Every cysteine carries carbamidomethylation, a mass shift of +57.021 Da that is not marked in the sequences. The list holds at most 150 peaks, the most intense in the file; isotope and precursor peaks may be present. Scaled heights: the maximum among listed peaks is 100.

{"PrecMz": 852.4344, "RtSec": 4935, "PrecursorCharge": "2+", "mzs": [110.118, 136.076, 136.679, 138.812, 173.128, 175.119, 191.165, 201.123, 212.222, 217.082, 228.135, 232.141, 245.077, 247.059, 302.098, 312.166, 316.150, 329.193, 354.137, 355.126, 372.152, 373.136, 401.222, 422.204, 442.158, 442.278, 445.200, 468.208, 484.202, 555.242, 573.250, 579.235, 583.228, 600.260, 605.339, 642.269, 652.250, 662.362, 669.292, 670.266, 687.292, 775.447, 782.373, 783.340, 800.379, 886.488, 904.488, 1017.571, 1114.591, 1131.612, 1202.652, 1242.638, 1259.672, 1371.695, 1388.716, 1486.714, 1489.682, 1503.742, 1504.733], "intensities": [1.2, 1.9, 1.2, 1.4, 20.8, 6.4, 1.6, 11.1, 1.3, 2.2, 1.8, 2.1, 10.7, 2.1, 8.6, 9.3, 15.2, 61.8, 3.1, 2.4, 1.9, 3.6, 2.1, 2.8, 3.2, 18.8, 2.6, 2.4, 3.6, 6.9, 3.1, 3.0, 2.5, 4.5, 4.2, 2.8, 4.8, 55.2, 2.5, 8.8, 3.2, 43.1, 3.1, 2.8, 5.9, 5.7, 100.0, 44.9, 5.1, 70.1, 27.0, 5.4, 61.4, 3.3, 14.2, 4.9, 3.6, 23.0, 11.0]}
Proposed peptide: SLDEGANIEIGYLPGR
Confidence: 99%
Molecular formula: C74H118N20O26; Calculated mass: 1702.8526 Da; Precursor mass error: +1.0 ppm; Matched intensity: 92%; Backbone bonds with an ion: 14 of 15; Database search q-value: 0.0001; Source protein: Protein/nucleic acid deglycase HchA (hchA, P64312); Residues the ladder does not order: S1-L2
Interpreted peaks:
904.488 → y8
1131.612 → y10
329.193 → y3
1259.672 → y12
662.362 → y6
1017.571 → y9
775.447 → y7
1202.652 → y11
1503.742 → y14
173.128 → a2
442.278 → y4
316.150 → b3
1388.716 → y13
201.123 → b2
1504.733 → y14 isotope
245.077 → int(DE)
312.166 → y3-NH3
670.266 → b7-NH3
302.098 → int(DEG)
555.242 → b6-H2O
175.119 → y1
800.379 → b8
1242.638 → y12-NH3
1114.591 → y10-NH3
1486.714 → y14-NH3
605.339 → y5
373.136 → int(DEGA)
484.202 → b5-H2O
1371.695 → y13-NH3
687.292 → b7
782.373 → b8-H2O
573.250 → b6
217.082 → int(DE-CO)
232.141 → y2
372.152 → int(EGAN)
136.076 → imm. Y
228.135 → int(NI)

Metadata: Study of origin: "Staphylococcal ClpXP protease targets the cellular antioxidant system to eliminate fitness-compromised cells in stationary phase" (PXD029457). The biological source of the sample is Staphylococcus aureus. Peptides were produced with trypsin as the protease. Measured on Orbitrap Fusion Lumos.